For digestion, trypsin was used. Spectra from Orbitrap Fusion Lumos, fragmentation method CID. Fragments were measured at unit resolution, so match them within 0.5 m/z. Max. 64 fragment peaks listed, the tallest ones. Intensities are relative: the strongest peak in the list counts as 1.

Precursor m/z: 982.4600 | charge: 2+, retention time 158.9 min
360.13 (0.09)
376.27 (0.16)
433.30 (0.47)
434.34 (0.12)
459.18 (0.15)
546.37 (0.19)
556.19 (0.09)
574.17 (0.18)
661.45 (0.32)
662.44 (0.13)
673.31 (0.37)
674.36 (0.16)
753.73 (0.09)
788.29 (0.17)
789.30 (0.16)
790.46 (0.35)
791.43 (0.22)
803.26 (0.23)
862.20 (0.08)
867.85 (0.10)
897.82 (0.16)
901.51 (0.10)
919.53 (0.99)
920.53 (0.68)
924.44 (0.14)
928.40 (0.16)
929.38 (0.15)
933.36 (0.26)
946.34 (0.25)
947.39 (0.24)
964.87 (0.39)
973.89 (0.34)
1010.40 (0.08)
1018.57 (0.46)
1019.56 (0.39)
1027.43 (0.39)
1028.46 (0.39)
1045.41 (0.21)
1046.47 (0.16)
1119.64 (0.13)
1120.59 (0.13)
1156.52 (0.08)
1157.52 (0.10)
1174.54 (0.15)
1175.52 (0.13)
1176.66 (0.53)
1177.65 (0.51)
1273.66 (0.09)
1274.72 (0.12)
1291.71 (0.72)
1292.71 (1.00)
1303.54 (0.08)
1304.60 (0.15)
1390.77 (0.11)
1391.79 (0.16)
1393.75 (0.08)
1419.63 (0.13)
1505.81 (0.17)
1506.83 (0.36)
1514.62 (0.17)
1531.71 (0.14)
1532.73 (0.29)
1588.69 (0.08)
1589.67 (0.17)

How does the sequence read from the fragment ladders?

Taking the precursor at m/z 982.4600 with its charge of 2+, we get a neutral mass of 1962.905 Da.

With water plus a proton (19.018) as the starting point, the y ladder from the C-terminus reads:
y1 376.27: +357.25 = K(+229.16)
y2 433.30: +57.03 = G
y3 546.37: +113.07 = L/I
y4 661.45: +115.08 = D
y5 790.46: +129.01 = E
y6 919.53: +129.07 = E
y7 1018.57: +99.04 = V
y8 1119.64: +101.07 = T
y9 1176.66: +57.02 = G
y10 1291.71: +115.05 = D
y11 1390.77: +99.06 = V
y12 1505.81: +115.04 = D
From the last y ion up to MH+: 458.10 = possibly K(+229.16) + T

Start at 1.007 (a proton) and follow the b series from the N-terminus:
b? 360.13: +359.12 = an unresolved gap
b? 459.18: +99.05 = V
b? 574.17: +114.99 = D
b? 673.31: +99.14 = V
b? 788.29: +114.98 = D
b? 946.34: +158.05 = possibly A + S, or G + T
b? 1045.41: +99.07 = V
b? 1174.54: +129.13 = E
b? 1303.54: +129.00 = E
b? 1531.71: +228.17 = possibly D + L/I, or E + V, or M + P, or N + N
b? 1588.69: +56.98 = G
From the last b ion up to MH+ less water: 357.21 = K(+229.16)

These steps get as far as (359.12 Da)VDVDGTVEEDLGK[TMT6plex], leaving the gaps open. Each L may be isoleucine.

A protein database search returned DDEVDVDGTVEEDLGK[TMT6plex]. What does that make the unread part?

- DDE: calculated 359.096, observed 359.12
Its calculated mass is 1962.911 Da, and the precursor gives 1962.905.

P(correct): 0.99
Matched peaks:
376.27: y1
433.30: y2
546.37: y3
661.45: y4
790.46: y5
919.53: y6
1018.57: y7
1119.64: y8
1176.66: y9
1291.71: y10
1390.77: y11
1505.81: y12
360.13: b3
459.18: b4
574.17: b5
673.31: b6
788.29: b7
946.34: b9
1045.41: b10
1174.54: b11
1303.54: b12
1531.71: b14
1588.69: b15
901.51: y6-H2O
1273.66: y10-H2O
556.19: b5-H2O
928.40: b9-H2O
1027.43: b10-H2O
1156.52: b11-H2O
973.89: precursor-H2O²⁺
434.34: y2 iso1
662.44: y4 iso1
674.36: b6 iso1
791.43: y5 iso1
920.53: y6 iso1
1046.47: b10 iso1
1175.52: b11 iso1